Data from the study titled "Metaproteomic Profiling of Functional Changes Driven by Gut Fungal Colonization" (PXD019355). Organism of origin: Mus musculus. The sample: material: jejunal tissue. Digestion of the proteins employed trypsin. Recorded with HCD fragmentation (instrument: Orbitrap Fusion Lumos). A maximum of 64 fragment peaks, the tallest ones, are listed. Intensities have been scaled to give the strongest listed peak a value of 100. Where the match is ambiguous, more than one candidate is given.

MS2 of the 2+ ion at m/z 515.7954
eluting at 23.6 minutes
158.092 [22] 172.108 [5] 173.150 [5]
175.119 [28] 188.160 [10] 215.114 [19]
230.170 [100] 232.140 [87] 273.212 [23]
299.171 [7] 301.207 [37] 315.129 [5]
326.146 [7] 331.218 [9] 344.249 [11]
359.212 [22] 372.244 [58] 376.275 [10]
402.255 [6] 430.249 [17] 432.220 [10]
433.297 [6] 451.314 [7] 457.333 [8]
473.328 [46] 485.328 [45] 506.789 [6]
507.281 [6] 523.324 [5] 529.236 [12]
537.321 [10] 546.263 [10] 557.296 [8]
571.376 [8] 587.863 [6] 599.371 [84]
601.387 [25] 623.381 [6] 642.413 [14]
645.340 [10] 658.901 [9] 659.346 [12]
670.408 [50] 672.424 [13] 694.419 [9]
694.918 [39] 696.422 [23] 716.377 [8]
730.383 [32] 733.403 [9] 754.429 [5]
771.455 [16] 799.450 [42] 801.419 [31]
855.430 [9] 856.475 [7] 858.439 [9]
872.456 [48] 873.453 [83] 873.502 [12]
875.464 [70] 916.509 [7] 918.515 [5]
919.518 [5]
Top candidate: [TMT6plex]-AALNAEGR
Estimated confidence: very high
PTMs: a TMT 6/10/11-plex tag on the N-terminus
Precursor mass error: -0.7 ppm
Intensity explained: 55%
Protein match: Sucrase-isomaltase, intestinal (Mgam, A0A571BF69)
Protein positions: 3501-3508
Observed mass: 1029.576 Da
Order not fixed by the main ion series: none
Labelled peaks:
158.092 [22](y1-NH3) 172.108 [5](?) 173.150 [5](?)
175.119 [28](y1) 188.160 [10](?) 215.114 [19](y2-NH3)
230.170 [100](intact tag) 232.140 [87](y2) 273.212 [23](a1)
299.171 [7](internal-ALN) 301.207 [37](b1) 315.129 [5](internal-NAE)
326.146 [7](?) 331.218 [9](?) 344.249 [11](a2)
359.212 [22](?) 372.244 [58](b2) 376.275 [10](?)
402.255 [6](?) 430.249 [17](?) 432.220 [10](y4)
433.297 [6](?) 451.314 [7](?) 457.333 [8](a3)
473.328 [46](?) 485.328 [45](b3) 506.789 [6](precursor-H2O 2+)
507.281 [6](precursor-NH3 2+) 523.324 [5](?) 529.236 [12](y5-NH3)
537.321 [10](?) 546.263 [10](y5) 557.296 [8](?)
571.376 [8](a4) 587.863 [6](?) 599.371 [84](b4)
601.387 [25](?) 623.381 [6](?) 642.413 [14](a5)
645.340 [10](?) 658.901 [9](?) 659.346 [12](y6)
670.408 [50](b5) 672.424 [13](?) 694.419 [9](?)
694.918 [39](?) 696.422 [23](?) 716.377 [8](?)
730.383 [32](y7) 733.403 [9](?) 754.429 [5](?)
771.455 [16](a6) 799.450 [42](b6) 801.419 [31](?)
855.430 [9](?) 856.475 [7](b7) 858.439 [9](?)
872.456 [48](?) 873.453 [83](?) 873.502 [12](?)
875.464 [70](?) 916.509 [7](?) 918.515 [5](?)
919.518 [5](?)